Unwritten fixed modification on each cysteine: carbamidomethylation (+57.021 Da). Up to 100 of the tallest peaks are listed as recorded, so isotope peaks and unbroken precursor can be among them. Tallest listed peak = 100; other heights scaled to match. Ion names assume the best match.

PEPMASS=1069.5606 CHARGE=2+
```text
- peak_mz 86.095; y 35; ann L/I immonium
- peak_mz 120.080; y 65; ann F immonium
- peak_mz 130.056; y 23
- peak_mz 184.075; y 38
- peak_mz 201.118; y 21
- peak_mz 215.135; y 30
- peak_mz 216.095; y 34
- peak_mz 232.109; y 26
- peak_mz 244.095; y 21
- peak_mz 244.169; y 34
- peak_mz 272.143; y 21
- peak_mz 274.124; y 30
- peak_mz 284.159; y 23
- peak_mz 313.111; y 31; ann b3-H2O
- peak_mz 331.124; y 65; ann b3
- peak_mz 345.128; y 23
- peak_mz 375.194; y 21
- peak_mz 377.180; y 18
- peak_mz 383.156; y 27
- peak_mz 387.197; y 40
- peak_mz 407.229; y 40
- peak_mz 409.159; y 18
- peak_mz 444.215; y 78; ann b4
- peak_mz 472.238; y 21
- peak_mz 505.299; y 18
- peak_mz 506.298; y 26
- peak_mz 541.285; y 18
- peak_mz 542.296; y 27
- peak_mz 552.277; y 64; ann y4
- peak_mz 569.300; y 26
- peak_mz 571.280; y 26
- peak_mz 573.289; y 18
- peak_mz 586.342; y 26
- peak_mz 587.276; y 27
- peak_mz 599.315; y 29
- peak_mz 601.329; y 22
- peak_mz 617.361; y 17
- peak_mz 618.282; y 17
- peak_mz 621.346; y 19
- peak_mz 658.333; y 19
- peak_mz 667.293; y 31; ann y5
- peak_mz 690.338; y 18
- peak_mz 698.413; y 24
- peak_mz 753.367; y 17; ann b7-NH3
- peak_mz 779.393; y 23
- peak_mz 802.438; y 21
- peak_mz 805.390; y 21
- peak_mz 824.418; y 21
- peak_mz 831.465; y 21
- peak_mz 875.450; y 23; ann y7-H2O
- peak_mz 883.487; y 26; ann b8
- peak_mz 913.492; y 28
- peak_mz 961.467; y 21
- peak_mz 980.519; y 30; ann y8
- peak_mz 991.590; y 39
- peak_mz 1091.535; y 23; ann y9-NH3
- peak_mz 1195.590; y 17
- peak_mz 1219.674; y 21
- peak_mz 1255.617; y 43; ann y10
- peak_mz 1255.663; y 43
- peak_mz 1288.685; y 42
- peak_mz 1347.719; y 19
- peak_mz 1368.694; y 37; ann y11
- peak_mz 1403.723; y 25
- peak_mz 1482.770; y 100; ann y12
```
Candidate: DTNLVLNLFQSLLDEFTR
Conf.: 90%
Other candidates: none
Mods: none
Molecular formula: C96H152N24O31
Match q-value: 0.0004
Protein match: Unconventional myosin-IXb (MYO9B, Q13459)
Position in protein: 1584-1601
Protein's organism: Homo sapiens
Precursor neutral mass: 2137.107 Da

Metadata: Source organism: Homo sapiens. Deep one-shot shotgun proteome profiling of an adult human dermal fibroblast cell line using a two-meter monolithic silica C18 capillary column without prefractionation. Triplicate measurements were merged to build a customised protein database for a project on iPS cells. The sample was digested using trypsin. These spectra were measured on TripleTOF 5600.